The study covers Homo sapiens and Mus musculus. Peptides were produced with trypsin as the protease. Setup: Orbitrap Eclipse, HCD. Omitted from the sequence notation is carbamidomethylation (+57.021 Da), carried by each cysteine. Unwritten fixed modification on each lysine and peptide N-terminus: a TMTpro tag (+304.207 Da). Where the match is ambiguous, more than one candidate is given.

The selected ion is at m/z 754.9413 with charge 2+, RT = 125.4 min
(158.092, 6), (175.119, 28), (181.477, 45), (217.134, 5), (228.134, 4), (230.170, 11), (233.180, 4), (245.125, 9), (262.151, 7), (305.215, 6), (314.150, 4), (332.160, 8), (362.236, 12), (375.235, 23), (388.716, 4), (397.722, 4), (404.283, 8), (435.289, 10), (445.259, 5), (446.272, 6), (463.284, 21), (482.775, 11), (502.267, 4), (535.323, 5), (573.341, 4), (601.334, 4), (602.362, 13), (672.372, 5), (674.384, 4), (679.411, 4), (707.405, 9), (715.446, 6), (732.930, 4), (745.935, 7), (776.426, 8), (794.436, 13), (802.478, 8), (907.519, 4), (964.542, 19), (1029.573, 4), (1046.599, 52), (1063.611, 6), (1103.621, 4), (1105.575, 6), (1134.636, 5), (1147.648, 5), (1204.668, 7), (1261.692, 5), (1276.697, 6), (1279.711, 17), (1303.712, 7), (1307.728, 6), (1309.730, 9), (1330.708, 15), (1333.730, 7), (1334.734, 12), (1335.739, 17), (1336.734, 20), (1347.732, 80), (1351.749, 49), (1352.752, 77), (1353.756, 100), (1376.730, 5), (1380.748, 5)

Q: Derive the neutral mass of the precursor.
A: It comes to 1507.868 Da, via (m/z − 1.00728) × 2.

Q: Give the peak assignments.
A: 175.119 y1 +R; 262.151 y2 +S; 375.235 y3 +L; 446.272 y4 +A; 602.362 y6 +GV; 715.446 y7 +L; 802.478 y8 +S; 1046.599 y10 +PF; 1147.648 y11 +T; 362.236 b1 +G; 463.284 b2 +T; 707.405 b4 +PF; 794.436 b5 +S; 907.519 b6 +L; 964.542 b7 +G; 1063.611 b8 +V; 158.092 y1-NH3; 245.125 y2-NH3; 1029.573 y10-NH3; 776.426 b5-H2O; 435.289 a2; 679.411 a4; 745.935 parent-H2O 2+; 228.134 internal GVA; 314.150 internal PFS-H2O; 332.160 internal PFS; 502.267 internal PFSLG; 601.334 internal PFSLGV; 305.215 cleaved tag

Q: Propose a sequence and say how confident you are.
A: GTPFSLGVALSR
ID confidence: very strong

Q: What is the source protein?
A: Voltage-dependent calcium channel subunit alpha-2/delta-3 (CACNA2D3, Q8IZS8, Homo sapiens), residues 611 to 622 (shared; other genes: 1).